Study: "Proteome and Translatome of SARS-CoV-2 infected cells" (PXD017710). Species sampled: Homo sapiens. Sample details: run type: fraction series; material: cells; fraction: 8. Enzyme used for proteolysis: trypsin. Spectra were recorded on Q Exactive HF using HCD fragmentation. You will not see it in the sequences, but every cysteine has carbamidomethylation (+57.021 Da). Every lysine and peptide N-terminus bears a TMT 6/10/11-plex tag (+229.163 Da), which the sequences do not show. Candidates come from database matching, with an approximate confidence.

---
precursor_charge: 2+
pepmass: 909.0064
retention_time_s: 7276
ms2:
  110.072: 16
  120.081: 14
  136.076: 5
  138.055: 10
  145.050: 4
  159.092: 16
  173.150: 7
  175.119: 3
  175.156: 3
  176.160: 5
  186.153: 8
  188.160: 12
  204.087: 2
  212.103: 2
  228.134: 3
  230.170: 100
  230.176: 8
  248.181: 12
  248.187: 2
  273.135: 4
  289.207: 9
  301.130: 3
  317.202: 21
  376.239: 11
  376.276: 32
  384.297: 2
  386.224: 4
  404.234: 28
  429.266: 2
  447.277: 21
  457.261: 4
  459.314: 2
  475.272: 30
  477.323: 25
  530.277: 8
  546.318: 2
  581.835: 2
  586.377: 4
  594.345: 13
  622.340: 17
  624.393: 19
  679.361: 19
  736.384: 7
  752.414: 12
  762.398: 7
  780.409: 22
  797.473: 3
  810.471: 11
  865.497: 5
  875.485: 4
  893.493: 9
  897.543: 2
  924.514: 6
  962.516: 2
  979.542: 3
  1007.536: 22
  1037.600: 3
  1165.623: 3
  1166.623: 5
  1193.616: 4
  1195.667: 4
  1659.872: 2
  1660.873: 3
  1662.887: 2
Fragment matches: 376.276: y1 +K, 477.323: y2 +T, 624.393: y3 +F, 810.471: y4 +W, 924.514: y5 +N, 1037.600: y6 +L, 1195.667: y8 +GT, 317.202: b1 +S, 404.234: b2 +S, 475.272: b3 +A, 622.340: b4 +F, 679.361: b5 +G, 780.409: b6 +T, 893.493: b7 +L, 1007.536: b8 +N, 1193.616: b9 +W, 459.314: y2-H2O, 386.224: b2-H2O, 457.261: b3-H2O, 762.398: b6-H2O, 875.485: b7-H2O, 289.207: a1, 376.239: a2, 447.277: a3, 594.345: a4, 752.414: a6, 865.497: a7, 979.542: a8, 1165.623: a9, 228.134: int LN, 273.135: int NW-CO, 301.130: int NW, 120.081: Imm-F, 159.092: Imm-W, 230.170: intact tag, 1166.623: a9 M+1
Best candidate: SSAFGTLNWFTK [0.99]
Mods: only the fixed ones; Elemental formula: C80[13C]8H131N17[15N]2O22; Calculated monoisotopic mass: 1815.9925 Da; Bonds covered: 11 of 11; From protein: Anoctamin-6 (ANO6, Q4KMQ2); Neutral mass: 1815.998 Da; Residues the ladder does not order: none